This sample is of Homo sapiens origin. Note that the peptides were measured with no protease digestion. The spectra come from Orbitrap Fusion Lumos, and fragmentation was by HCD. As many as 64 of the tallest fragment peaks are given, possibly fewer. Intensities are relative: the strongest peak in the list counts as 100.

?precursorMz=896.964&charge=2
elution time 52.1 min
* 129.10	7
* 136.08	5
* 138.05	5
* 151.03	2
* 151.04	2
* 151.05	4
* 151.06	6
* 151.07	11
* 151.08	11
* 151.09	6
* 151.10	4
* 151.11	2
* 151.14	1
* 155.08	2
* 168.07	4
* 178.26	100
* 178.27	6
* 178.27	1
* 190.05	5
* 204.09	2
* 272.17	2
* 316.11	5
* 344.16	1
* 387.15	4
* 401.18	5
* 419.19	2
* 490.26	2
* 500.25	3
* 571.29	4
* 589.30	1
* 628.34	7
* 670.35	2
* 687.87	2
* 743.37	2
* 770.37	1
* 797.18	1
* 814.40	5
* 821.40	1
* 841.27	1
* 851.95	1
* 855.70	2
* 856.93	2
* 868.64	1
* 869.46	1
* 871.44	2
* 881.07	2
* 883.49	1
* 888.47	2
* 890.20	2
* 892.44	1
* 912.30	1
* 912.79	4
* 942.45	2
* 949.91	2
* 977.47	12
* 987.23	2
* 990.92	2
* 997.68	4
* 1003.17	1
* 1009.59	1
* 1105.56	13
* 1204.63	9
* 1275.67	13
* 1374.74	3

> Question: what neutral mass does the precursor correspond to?
Mass (neutral) 1791.913 Da, computed as (m/z − 1.00728) × 2.

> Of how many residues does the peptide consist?
Residue count: 16.

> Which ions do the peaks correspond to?
mz,ion
272.17,y2
628.34,y5
743.37,y6
814.40,y7
977.47,y8
1105.56,y9
1204.63,y10
1275.67,y11
1374.74,y12
687.87,y12^2
155.08,b2
419.19,b4
589.30,b6
490.26,b9^2
401.18,b4-H2O
500.25,b5-H2O
571.29,b6-H2O
670.35,b7-H2O
136.08,immonium Y

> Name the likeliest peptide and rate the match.
GPYTVAVKYADQEVPR (0.99)

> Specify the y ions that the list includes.
y2, y5, y6, y7, y8, y9, y10, y11 and y12.